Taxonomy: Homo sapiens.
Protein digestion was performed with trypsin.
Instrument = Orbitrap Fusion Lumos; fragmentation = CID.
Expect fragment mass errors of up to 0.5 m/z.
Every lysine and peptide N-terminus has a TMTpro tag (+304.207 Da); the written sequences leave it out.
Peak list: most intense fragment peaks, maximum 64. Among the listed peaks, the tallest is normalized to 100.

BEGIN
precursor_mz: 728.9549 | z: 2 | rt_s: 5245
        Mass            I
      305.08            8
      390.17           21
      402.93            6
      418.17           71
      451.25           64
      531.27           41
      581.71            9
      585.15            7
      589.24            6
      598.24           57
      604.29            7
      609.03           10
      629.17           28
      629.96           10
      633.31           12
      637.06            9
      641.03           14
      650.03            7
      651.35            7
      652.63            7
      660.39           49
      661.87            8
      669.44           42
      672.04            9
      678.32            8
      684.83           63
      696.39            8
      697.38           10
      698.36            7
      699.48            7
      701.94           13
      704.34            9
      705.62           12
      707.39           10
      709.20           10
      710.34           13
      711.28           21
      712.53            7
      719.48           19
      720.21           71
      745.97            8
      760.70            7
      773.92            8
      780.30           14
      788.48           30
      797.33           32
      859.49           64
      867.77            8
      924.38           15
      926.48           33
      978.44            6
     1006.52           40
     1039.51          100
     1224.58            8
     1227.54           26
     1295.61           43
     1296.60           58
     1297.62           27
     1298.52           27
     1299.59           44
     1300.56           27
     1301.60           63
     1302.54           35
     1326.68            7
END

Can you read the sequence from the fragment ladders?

Converting the precursor at m/z 728.9549 (2+) to neutral mass gives 1455.895 Da.

y series, C-terminal end first, starting from the mass of water plus a proton (19.018):
y1 451.25: +432.23 = K(+304.21)
y2 598.24: +146.99 = F
y3 669.44: +71.20 = A
y4 797.33: +127.89 = Q
y5 926.48: +129.15 = E
y6 1039.51: +113.03 = L/I
Interval from the last y ion to the full peptide (MH+): 417.39 = L/I with the terminal +304.21

b series, reading in from the N-terminus, initial value a proton (1.007):
b1 418.17: +417.16 = L/I with the terminal +304.21
b2 531.27: +113.10 = L/I
b3 660.39: +129.12 = E
b4 788.48: +128.09 = Q
b5 859.49: +71.01 = A
b6 1006.52: +147.03 = F
Interval from the last b ion to the full peptide (MH+ less H2O): 432.37 = K(+304.21)

ILEQAFK matches; calculated mass 1455.895 Da. The ladders do not distinguish L from I.

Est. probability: 0.99
Assigned peaks: 390.17 = a1 | 418.17 = b1 | 451.25 = y1 | 531.27 = b2 | 598.24 = y2 | 651.35 = y3-H2O | 660.39 = b3 | 669.44 = y3 | 720.21 = precursor-H2O 2+ | 780.30 = y4-NH3 | 788.48 = b4 | 797.33 = y4 | 859.49 = b5 | 926.48 = y5 | 978.44 = a6 | 1006.52 = b6 | 1039.51 = y6